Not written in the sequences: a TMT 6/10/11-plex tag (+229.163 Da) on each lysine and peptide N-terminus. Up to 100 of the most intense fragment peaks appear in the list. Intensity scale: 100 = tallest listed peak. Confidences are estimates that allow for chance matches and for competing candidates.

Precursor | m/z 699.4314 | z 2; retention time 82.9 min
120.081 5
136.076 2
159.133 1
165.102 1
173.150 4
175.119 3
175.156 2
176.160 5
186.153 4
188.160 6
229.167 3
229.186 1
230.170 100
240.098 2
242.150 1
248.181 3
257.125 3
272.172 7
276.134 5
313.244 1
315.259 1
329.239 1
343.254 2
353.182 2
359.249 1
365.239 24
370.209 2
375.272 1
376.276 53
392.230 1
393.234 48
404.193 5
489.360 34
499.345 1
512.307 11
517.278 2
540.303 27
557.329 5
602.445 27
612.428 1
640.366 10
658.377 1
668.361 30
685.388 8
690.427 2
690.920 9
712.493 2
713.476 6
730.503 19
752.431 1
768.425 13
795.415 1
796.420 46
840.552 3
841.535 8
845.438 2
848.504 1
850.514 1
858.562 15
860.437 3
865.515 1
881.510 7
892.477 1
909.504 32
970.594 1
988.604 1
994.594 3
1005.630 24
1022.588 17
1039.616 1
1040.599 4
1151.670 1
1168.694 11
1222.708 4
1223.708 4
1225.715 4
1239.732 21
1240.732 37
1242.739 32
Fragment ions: 120.081 -> imm(F), 136.076 -> imm(Y), 230.170 -> whole tag, 242.150 -> internal QL, 257.125 -> internal QQ, 276.134 -> internal FQ, 359.249 -> y1-NH3+, 365.239 -> a1+, 370.209 -> internal QQL, 376.276 -> y1+, 393.234 -> b1+, 404.193 -> internal FQQ, 489.360 -> y2+, 512.307 -> a2+, 517.278 -> internal FQQL, 540.303 -> b2+, 602.445 -> y3+, 640.366 -> a3+, 668.361 -> b3+, 690.427 -> parent-H2O++, 690.920 -> parent-NH3++, 712.493 -> y4-H2O+, 713.476 -> y4-NH3+, 730.503 -> y4+, 768.425 -> a4+, 796.420 -> b4+, 841.535 -> y5-NH3+, 858.562 -> y5+, 881.510 -> a5+, 892.477 -> b5-NH3+, 909.504 -> b5+, 988.604 -> y6-NH3+, 994.594 -> a6+, 1005.630 -> y6+, 1022.588 -> b6+
What it could be:
1. YFQQLLK: 99%
Mods: only the fixed ones | Matched intensity: 75% | Backbone bonds with an ion: 6 of 6 | Source protein: LD13611p (anon-EST:Posey113, Q9W4R9) | Residues: 292-298 | Organism: Drosophila melanogaster | Observed mass: 1396.848 Da | Residues whose order the peaks leave open: none

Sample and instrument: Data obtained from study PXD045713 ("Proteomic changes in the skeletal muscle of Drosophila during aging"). This sample is of Drosophila melanogaster origin. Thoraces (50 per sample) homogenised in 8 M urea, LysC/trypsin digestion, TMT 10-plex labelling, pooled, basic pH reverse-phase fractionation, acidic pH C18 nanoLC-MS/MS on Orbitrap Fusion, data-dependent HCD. Recorded for this sample: run type: fraction series; strain: w1118; material: thorax (skeletal muscle), male; mixed conditions: age 1 week and 8 weeks; fraction: 15. The digest was prepared with trypsin. The fragmentation method was HCD, and the measurements were made on Orbitrap Fusion.